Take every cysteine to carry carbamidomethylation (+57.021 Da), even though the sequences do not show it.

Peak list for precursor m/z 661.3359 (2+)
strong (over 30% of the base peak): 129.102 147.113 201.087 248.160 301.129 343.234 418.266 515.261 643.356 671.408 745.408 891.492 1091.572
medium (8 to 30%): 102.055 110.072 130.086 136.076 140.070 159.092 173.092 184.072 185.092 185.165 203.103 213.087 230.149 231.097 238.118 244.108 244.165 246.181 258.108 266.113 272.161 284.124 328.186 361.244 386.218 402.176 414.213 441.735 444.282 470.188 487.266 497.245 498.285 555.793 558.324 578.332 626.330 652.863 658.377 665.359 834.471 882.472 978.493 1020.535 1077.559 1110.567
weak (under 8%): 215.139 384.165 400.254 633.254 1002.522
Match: ETAEGYLNTPVK, probability 99%
Modified residues: none; Theoretical neutral mass: 1320.6561 Da; Cleavages seen: 10 of 11; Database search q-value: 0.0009; Precursor neutral mass: 1320.657 Da
Matched peaks: 891.492 [y8], 343.234 [y3], 147.113 [y1], 671.408 [y6], 129.102 [y1-H2O], 1091.572 [y10], 213.087 [b2-H2O], 1020.535 [y9], 102.055 [a1], 558.324 [y5], 834.471 [y7], 284.124 [b3-H2O], 258.108 [AEG internal], 444.282 [y4], 203.103 [a2], 130.086 [y1-NH3], 246.181 [y2], 231.097 [b2], 470.188 [b5-H2O], 136.076 [Imm-Y], 1002.522 [y9-H2O], 633.254 [b6-H2O]
Another precursor seems to contribute: VIDLHSPSEVVK/2 at m/z 661.87, with 328.186 [b3], 578.332 [b5], 658.377 [y6], 665.359 [b6], 745.408 [y7], 882.472 [y8], 978.493 [b9], 1077.559 [b10]

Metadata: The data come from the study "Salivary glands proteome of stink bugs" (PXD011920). Sample details: material: salivary glands (mature females); extract: soluble protein, trypsin digest. The protease here was trypsin. Instrument used: Q Exactive Plus.